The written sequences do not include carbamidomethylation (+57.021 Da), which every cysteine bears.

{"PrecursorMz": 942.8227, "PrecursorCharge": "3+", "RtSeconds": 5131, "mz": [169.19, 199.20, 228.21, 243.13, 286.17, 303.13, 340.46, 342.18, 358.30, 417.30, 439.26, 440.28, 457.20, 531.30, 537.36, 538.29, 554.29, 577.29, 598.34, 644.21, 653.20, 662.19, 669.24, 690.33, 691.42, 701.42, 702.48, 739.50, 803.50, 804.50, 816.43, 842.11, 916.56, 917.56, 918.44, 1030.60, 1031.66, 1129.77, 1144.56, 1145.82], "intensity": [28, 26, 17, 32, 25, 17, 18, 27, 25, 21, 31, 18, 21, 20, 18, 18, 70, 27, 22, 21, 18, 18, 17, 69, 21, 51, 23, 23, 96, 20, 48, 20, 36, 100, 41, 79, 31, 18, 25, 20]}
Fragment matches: 303.13 [y3]; 417.30 [y4]; 531.30 [y5]; 701.42 [y7]; 816.43 [y8]; 917.56 [y9]; 1030.60 [y10]; 1129.77 [y11]; 842.11 [y16²⁺]; 577.29 [b5]; 690.33 [b6]; 803.50 [b7]; 916.56 [b8]; 1144.56 [b10]; 228.21 [y2-H2O]; 286.17 [y3-NH3]; 691.42 [b6 isotope]; 702.48 [y7 isotope]; 804.50 [b7 isotope]; 918.44 [y9 isotope]; 1031.66 [y10 isotope]
Possible sequences:
  M(ox)KDDAIIILDPVNQDVITDGLNNGVK [99%]
Modifications: oxidation on M1
Chemical formula: C121H204N32O43S
Monoisotopic mass: 2825.4481 Da
Intensity explained: 63%
Backbone bonds with an ion: 13 of 25

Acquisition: Recorded for this sample: organism: Salmonella enterica serovar Typhimurium; material: cells; medium: M9CA medium with glucose. Digestion of the proteins employed trypsin. These spectra were measured on Orbitrap Fusion Lumos. Fragments were measured at unit resolution, so match them within 0.5 m/z.